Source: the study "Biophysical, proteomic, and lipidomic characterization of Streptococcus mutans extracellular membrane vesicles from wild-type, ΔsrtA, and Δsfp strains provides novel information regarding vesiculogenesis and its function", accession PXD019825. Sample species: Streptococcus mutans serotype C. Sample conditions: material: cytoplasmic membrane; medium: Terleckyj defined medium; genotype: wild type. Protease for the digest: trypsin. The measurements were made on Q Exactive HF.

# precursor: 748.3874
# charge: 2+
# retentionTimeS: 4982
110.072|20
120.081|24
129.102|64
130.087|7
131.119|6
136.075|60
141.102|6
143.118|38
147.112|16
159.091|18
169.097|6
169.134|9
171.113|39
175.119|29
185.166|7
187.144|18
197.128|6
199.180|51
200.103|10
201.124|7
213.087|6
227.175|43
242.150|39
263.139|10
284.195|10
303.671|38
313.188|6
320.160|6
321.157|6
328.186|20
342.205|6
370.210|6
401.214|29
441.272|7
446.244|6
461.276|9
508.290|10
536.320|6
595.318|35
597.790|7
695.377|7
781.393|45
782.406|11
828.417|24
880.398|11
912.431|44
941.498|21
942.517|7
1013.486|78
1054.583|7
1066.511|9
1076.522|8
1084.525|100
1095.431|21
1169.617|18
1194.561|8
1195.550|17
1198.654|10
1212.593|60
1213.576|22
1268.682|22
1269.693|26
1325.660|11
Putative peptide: AVIQATMWSGIYR (confidence 0.99)
Modified residues: none
Theoretical neutral mass: 1494.7653 Da
Precursor error: -3.4 ppm
Intensity explained: 51%
Cleavages seen: 9 of 12
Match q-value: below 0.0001
Source protein: Exodeoxyribonuclease 7 large subunit (xseA, Q8DVB5)
Measured neutral mass: 1494.760 Da
Fragment assignments:
| m/z | ion |
|---|---|
| 136.075 | imm. Y |
| 143.118 | a2 |
| 159.091 | imm. W |
| 171.113 | b2 |
| 175.119 | y1 |
| 200.103 | QA internal |
| 242.150 | IQ internal |
| 284.195 | b3 |
| 313.188 | IQA internal |
| 321.157 | y2-NH3 |
| 508.290 | y4 |
| 595.318 | y5 |
| 597.790 | y10-H2O(2+) |
| 781.393 | y6 |
| 912.431 | y7 |
| 1013.486 | y8 |
| 1066.511 | y9-H2O |
| 1084.525 | y9 |
| 1194.561 | y10-H2O |
| 1195.550 | y10-NH3 |
| 1212.593 | y10 |
| 1325.660 | y11 |